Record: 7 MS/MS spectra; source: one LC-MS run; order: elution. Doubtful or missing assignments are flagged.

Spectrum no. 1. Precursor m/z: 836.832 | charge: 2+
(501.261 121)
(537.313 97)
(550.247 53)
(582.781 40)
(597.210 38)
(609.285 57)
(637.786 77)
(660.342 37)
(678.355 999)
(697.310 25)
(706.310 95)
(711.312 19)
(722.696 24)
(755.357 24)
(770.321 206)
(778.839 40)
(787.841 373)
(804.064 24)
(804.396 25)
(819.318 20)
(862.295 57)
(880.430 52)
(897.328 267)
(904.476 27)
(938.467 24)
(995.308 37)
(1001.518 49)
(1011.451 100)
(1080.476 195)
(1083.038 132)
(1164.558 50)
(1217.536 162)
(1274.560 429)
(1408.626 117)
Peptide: YHGHS[Phospho]MSDPGVSYR - fairly high
Peak annotations: 678.36 = y6 | 1274.56 = y12-H3PO4 | 787.84 = p-H3PO4++ | 897.33 = b8-H3PO4 | 1080.48 = y10-H3PO4 | 1217.54 = y11-H3PO4 | 1011.45 = y9 | 706.31 = y13-H3PO4++ | 637.79 = y12-H3PO4++ | 880.43 = y8 | 660.34 = y6-H2O | 995.31 = b8

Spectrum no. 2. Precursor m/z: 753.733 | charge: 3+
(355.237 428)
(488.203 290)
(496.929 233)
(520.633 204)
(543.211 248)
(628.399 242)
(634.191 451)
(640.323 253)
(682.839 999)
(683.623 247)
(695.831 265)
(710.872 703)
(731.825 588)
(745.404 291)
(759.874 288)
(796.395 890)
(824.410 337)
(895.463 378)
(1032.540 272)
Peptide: QLLLQQQQQQQVSGLKS[Phospho]PK - low; or QLLLQQQQQQQVS[Phospho]GLKSPK - very low
Too few site-determining ions to place the modification firmly.
Peak annotations, assuming the first: 796.40 = y7 | 355.24 = b3 | 895.46 = y8 | 759.87 = y13-NH3++ | 695.83 = y12-NH3++ | 640.32 = y11++

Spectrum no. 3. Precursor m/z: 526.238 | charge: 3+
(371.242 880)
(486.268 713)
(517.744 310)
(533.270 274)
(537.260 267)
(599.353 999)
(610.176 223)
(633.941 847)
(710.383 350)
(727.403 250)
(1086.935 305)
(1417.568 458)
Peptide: SSS[Phospho]AGPEGPQLDVPR - very low; or SS[Phospho]SAGPEGPQLDVPR - very low; or S[Phospho]SSAGPEGPQLDVPR - very low
Too few site-determining ions to place the modification firmly.
Peak annotations, assuming the first: 599.35 = y5 | 371.24 = y3 | 486.27 = y4 | 710.38 = y6-NH3 | 727.40 = y6

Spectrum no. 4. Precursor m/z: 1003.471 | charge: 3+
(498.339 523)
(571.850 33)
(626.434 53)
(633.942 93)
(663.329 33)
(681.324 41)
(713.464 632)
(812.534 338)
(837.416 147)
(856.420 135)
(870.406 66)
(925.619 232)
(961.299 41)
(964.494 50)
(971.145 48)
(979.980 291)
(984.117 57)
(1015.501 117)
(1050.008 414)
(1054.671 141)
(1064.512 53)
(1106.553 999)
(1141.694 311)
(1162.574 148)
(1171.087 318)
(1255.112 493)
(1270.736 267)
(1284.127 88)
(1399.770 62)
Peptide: LSGSGPAELS[Phospho]AGEDEEEESELVSKPLLR - high
Peak annotations: 1106.55 = y20-H3PO4++ | 713.46 = y6 | 498.34 = y4 | 1255.11 = y23-H3PO4++ | 1050.01 = y19-H3PO4++ | 812.53 = y7 | 1141.69 = y10 | 979.98 = y17++ | 1270.74 = y11 | 925.62 = y8 | 1054.67 = y9 | 1015.50 = y18++ | 1399.77 = y12 | 626.43 = y5 | 681.32 = b8-H2O

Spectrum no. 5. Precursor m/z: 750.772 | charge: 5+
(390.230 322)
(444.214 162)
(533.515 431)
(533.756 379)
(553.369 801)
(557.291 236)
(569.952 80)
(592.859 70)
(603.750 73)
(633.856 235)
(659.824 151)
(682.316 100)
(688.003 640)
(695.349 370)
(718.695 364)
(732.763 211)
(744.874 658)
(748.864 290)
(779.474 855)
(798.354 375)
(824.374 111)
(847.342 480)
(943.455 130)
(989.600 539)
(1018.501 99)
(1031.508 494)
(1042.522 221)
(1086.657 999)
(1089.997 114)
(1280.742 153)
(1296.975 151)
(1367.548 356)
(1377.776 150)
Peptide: KPSKYPLC[Carbamidomethyl]SADAAVSTT[Phospho]PPGS[Phospho]PPPPPPLPEPPVLK - very low; or KPSKYPLC[Carbamidomethyl]SADAAVST[Phospho]TPPGS[Phospho]PPPPPPLPEPPVLK - very low; or KPSKYPLC[Carbamidomethyl]SADAAVS[Phospho]TTPPGS[Phospho]PPPPPPLPEPPVLK - very low; or KPSKYPLC[Carbamidomethyl]SADAAVST[Phospho]T[Phospho]PPGSPPPPPPLPEPPVLK - very low
Too few site-determining ions to place the modification firmly.
Peak annotations, assuming the first: 1086.66 = y10 | 779.47 = y7 | 553.37 = y5 | 744.87 = b14++ | 989.60 = y9 | 695.35 = b13++ | 390.23 = y7++ | 1280.74 = y12 | 659.82 = b12++

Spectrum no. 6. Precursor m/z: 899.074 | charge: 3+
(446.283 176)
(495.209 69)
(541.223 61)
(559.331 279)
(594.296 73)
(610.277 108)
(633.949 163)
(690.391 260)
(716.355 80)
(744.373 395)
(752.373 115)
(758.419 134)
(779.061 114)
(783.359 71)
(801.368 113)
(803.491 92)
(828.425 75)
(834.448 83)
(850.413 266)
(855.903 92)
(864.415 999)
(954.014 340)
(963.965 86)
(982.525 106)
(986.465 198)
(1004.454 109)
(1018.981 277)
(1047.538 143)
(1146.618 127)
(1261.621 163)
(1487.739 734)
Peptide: IESDVQEPT[Phospho]EPEDDLDIMLGNKK - medium; or IES[Phospho]DVQEPTEPEDDLDIMLGNKK - very low
Too few site-determining ions to place the modification firmly.
Peak annotations, assuming the first: 1487.74 = y13 | 744.37 = y13++ | 850.41 = y15-H3PO4++ | 690.39 = y6 | 1261.62 = y11 | 1146.62 = y10 | 801.37 = b7 | 803.49 = y7 | 783.36 = b7-H2O

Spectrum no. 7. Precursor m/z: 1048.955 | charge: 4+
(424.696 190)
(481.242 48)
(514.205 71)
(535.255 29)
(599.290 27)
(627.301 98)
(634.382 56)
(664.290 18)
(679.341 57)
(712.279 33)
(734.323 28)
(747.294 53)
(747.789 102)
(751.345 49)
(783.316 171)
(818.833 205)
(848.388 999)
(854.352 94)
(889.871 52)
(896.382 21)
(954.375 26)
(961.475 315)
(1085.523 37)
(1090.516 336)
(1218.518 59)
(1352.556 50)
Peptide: DPSVDITQDLVDESEEERFDDM[Oxidation]SS[Phospho]PGLELPSC[Carbamidomethyl]ELSR - very low; or DPSVDITQDLVDES[Phospho]EEERFDDM[Oxidation]SSPGLELPSC[Carbamidomethyl]ELSR - very low; or DPSVDITQDLVDESEEERFDDM[Oxidation]S[Phospho]SPGLELPSC[Carbamidomethyl]ELSR - very low; or DPSVDIT[Phospho]QDLVDESEEERFDDM[Oxidation]SSPGLELPSC[Carbamidomethyl]ELSR - very low
Too few site-determining ions to place the modification firmly.
Peak annotations, assuming the first: 848.39 = y7 | 1090.52 = y9 | 961.48 = y8 | 424.70 = y7++ | 627.30 = b6 | 514.21 = b5 | 679.34 = y12++ | 751.35 = y6 | 481.24 = y8++ | 734.32 = y6-NH3

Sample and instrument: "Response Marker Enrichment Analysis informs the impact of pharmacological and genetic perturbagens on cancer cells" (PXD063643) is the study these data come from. The sample is from Homo sapiens. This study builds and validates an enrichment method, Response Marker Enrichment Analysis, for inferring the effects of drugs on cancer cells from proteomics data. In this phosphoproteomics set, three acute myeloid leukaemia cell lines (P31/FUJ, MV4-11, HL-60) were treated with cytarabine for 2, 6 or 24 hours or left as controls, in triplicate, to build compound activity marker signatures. Recorded for this sample: strain: HL-60; material: acute myeloid leukaemia cell line cells; health: acute myeloid leukaemia; extract: phosphopeptide enrichment (TiO2). The peptides result from digestion with trypsin. Instrument for these spectra: Q Exactive.